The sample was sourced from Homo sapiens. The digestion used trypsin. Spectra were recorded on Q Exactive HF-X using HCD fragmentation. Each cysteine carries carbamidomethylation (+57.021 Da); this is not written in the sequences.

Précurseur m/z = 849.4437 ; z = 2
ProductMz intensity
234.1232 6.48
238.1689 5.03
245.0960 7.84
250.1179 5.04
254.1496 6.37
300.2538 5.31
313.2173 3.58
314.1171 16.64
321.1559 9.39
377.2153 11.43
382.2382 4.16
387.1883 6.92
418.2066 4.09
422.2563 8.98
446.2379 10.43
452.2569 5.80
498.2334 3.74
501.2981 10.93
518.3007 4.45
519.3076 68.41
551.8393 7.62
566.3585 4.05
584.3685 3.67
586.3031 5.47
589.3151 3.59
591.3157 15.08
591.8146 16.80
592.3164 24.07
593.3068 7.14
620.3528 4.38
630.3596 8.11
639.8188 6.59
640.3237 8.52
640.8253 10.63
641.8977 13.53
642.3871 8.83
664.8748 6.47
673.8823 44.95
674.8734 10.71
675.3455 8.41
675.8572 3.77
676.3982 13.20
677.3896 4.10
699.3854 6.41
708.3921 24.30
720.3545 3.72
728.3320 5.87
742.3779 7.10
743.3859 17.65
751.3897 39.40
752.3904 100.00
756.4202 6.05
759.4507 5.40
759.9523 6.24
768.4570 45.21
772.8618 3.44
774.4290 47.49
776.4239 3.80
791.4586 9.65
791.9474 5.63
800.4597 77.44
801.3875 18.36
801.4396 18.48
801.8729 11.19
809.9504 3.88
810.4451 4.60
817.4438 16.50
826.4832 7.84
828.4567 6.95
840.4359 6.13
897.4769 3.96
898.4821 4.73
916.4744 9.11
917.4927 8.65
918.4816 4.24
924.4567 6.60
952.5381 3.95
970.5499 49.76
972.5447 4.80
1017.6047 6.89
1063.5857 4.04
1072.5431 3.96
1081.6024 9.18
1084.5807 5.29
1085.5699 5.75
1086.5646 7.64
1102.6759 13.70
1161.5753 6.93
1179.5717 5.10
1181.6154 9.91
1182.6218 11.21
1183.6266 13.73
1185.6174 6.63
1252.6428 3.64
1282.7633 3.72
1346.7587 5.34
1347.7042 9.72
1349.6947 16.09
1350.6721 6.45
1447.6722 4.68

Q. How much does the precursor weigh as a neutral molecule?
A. 1696.873 Da, obtained as 2 × (m/z − 1.00728).

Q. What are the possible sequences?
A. LAS(ph)PM(ox)K(+4)PVPGTPPSSK(+4) (0.99)

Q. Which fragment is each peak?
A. {"238.1689": "y2", "254.1496": "b3-H3PO4", "377.2153": "int(PM(ox)K(+4))", "422.2563": "y4", "498.2334": "b5-H3PO4", "501.2981": "y5-H2O", "519.3076": "y5", "551.8393": "y11^2", "620.3528": "y6", "630.3596": "b6-H3PO4", "664.8748": "y13-H2O^2", "673.8823": "y13^2", "708.3921": "y14-H3PO4^2", "728.3320": "b6", "756.4202": "y8-H2O", "774.4290": "y8", "800.4597": "parent-H3PO4^2", "817.4438": "parent-CH4SO^2", "826.4832": "b8-H3PO4", "840.4359": "parent-H2O^2", "924.4567": "b8", "952.5381": "y10-H2O", "970.5499": "y10", "1081.6024": "b11-H3PO4", "1102.6759": "y11", "1161.5753": "b11-H2O", "1179.5717": "b11", "1282.7633": "y13-CH4SO", "1346.7587": "y13"}

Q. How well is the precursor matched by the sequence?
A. Theoretical m/z = 849.4428, thus error = +1.0 ppm.

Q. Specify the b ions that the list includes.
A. b6, b8 and b11.

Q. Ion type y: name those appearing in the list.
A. y2, y4, y5, y6, y8, y10, y11 and y13.